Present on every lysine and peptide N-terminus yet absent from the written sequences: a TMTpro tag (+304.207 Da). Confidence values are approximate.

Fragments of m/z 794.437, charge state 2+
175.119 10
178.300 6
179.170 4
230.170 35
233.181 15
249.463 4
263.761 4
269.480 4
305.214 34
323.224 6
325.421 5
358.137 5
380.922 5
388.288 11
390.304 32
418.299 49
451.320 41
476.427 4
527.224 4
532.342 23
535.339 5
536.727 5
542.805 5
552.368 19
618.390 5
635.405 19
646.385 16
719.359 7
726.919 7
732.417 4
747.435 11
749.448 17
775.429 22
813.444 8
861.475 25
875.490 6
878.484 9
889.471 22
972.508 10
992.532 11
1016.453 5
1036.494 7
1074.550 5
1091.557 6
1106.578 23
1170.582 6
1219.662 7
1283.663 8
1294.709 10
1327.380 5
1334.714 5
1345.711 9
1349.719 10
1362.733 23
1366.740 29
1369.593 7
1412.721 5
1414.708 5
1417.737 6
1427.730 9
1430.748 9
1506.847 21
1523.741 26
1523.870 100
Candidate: INNENM(+15.99)TK
Confidence in the match: 0.99
Monoisotopic mass: 1586.8583 Da; Intensity explained: 46%; Backbone bonds with an ion: 7 of 7; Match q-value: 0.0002; Source protein: Germinal-center associated nuclear protein (Mcm3ap, Q9WUU9); Taxon: Mus musculus; Measured neutral mass: 1586.859 Da
Matched peaks:
- b1, 418.299
- y1, 451.320
- whole tag, 305.214
- a1, 390.304
- a5, 861.475
- b2, 532.342
- y7-CH4SO, 1106.578
- b5, 889.471
- b4, 775.429
- y2, 552.368
- y3-CH4SO, 635.405
- y4-CH4SO, 749.448
- b3, 646.385
- y6-CH4SO, 992.532
- a4, 747.435
- b6-CH4SO, 972.508
- y4, 813.444
- y7, 1170.582
- a3, 618.390
- y2-NH3, 535.339
- internal NNE, 358.137

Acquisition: Sample organism: Mus musculus. Sample conditions: strain: C57BL/6J; genotype: wild type; mixed in run: ages 6, 15, 24 and 30 months. Digestion: trypsin. Instrument of acquisition: Orbitrap Fusion Lumos.